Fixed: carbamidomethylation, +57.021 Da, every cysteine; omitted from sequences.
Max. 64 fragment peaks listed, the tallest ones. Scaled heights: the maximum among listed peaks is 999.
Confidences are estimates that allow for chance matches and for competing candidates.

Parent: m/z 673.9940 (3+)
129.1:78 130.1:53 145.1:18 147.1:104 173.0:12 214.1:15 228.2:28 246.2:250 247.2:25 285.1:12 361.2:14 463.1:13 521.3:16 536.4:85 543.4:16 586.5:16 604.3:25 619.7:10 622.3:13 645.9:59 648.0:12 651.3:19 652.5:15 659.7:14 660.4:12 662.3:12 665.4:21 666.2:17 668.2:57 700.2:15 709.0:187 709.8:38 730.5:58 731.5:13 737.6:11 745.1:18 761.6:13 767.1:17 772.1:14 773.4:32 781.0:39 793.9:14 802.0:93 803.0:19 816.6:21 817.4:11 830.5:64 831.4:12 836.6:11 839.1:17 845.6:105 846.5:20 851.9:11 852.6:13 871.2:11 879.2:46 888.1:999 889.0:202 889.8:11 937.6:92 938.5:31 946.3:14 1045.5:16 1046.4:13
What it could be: {"ATATGGRDGAARSEDGSVDVK": "99%"}
Molecular formula: C79H134N28O34; Theoretical neutral mass: 2018.9617 Da; Precursor mass error: -0.8 ppm; Intensity explained: 59%; Cleavages seen: 5 of 20; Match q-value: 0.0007; Protein match: Organic hydroperoxide resistance protein (HKX05_00075, A0A147HX37); Residues whose order the peaks leave open: A1-D8, G9-D15, G16-S17, V18-D19
Interpreted peaks:
* 888.1 = b19 2+
* 246.2 = y2
* 709.0 = b15 2+
* 147.1 = y1
* 937.6 = b20 2+
* 129.1 = y1-H2O
* 645.9 = y13 2+
* 730.5 = b8
* 668.2 = parent-H2O 3+
* 781.0 = b17 2+
* 228.2 = y2-H2O
* 604.3 = y6
* 731.5 = b8 M+1

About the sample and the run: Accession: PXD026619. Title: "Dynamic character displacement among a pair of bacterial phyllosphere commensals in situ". The study covers Rhizobium sp. Leaf68 and Sphingomonas sp. Leaf257. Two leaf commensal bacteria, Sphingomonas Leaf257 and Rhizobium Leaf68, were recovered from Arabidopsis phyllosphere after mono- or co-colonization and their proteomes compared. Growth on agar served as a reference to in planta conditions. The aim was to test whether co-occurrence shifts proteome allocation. Cell pellets lysed in urea with sonication, reduced, alkylated, trypsin digested, C18 desalted; analysed by nanoUPLC on Orbitrap Fusion Tribrid, 3% ACN/0.1% FA resolubilization. The digesting enzyme was trypsin. The spectra come from Orbitrap Fusion, and fragmentation was by HCD. The fragment scans are low resolution (about ±0.5 m/z).